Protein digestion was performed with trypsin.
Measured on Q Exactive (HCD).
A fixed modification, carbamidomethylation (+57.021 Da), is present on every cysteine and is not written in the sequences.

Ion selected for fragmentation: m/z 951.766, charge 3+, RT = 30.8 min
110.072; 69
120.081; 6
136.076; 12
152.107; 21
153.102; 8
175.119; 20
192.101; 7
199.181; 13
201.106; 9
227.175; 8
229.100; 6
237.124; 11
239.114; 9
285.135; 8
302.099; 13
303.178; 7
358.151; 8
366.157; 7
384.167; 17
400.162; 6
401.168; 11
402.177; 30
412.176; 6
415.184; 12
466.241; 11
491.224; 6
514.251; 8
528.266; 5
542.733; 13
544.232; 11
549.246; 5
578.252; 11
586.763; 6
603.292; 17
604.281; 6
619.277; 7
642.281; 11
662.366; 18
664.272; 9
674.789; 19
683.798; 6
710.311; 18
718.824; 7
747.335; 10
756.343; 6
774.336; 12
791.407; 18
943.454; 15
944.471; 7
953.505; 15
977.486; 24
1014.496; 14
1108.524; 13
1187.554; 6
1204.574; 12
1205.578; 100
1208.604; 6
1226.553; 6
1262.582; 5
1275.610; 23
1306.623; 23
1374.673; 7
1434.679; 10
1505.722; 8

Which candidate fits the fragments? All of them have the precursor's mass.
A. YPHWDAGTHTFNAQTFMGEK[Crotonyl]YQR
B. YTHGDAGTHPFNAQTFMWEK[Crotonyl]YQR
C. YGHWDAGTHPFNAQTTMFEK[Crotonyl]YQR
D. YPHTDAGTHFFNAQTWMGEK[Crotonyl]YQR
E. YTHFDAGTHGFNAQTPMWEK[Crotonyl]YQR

E, namely YTHFDAGTHGFNAQTPMWEK[Crotonyl]YQR. Matched fragment ions of the b and y series: 5 for A, 9 for B, 7 for C, 5 for D and 20 for E.

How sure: almost certain
Identified fragments: 1205.578 y8 | 110.072 immonium H | 402.177 b3 | 977.486 y6 | 1306.623 y9 | 175.119 y1 | 674.789 b12 2+ | 791.407 y5 | 710.311 b13 2+ | 662.366 y4 | 603.292 y8 2+ | 384.167 b3-H2O | 1108.524 y7 | 136.076 immonium Y | 774.336 b14 2+ | 466.241 y3 | 544.232 b10 2+ | 237.124 a2 | 1434.679 y10 | 201.106 internal PM-CO | 664.272 b5 | 239.114 internal TH | 285.135 internal HF | 1505.722 y11 | 303.178 y2 | 229.100 internal PM | 1226.553 y20 2+ | 400.162 internal HFD | 120.081 immonium F | 549.246 b4